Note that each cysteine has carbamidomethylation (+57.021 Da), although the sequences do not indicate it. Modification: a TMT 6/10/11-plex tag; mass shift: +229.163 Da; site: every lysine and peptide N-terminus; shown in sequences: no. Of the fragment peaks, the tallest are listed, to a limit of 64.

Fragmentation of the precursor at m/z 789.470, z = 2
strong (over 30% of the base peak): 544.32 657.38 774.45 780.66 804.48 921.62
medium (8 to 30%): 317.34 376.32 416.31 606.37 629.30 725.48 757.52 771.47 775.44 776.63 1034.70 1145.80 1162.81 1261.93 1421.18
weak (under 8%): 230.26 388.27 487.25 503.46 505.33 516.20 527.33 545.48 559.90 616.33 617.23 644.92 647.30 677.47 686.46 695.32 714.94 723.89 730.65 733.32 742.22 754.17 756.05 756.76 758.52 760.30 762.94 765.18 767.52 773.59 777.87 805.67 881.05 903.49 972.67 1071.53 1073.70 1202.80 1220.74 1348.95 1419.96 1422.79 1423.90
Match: SVQLFPATEK [secure]
PTMs: only the fixed ones
Molecular formula: C67[13C]8H122N14[15N]2O20
Share of listed intensity explained: 75%
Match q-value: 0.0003
From protein: EF-hand domain-containing protein (PAPYR_1404, A0ABQ8UUU8)
Position in protein: 116-125
Taxon: Paratrimastix pyriformis
Precursor neutral mass: 1576.925 Da
Fragment ions: {"y1": 376.32, "y2": 505.33, "y3": 606.37, "y4": 677.47, "y5": 774.45, "y6": 921.62, "y7": 1034.70, "y8": 1162.81, "y9": 1261.93, "b1": 317.34, "b2": 416.31, "b3": 544.32, "b4": 657.38, "b5": 804.48, "b7": 972.67, "b8": 1073.70, "b9": 1202.80, "y2-H2O": 487.25, "y5-NH3": 757.52, "y6-H2O": 903.49, "y8-NH3": 1145.80, "b3-NH3": 527.33, "a2": 388.27, "a4": 629.30, "a5": 776.63, "precursor-H2O^2+": 780.66, "b3 isotope": 545.48, "y5-NH3 isotope": 758.52, "y5 isotope": 775.44, "b5 isotope": 805.67}

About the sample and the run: Sample: Paratrimastix pyriformis. Digestion: trypsin. The peptide ions were fragmented by CID; the mass spectrometer was Orbitrap Fusion. Fragment m/z values are accurate only to about 0.5.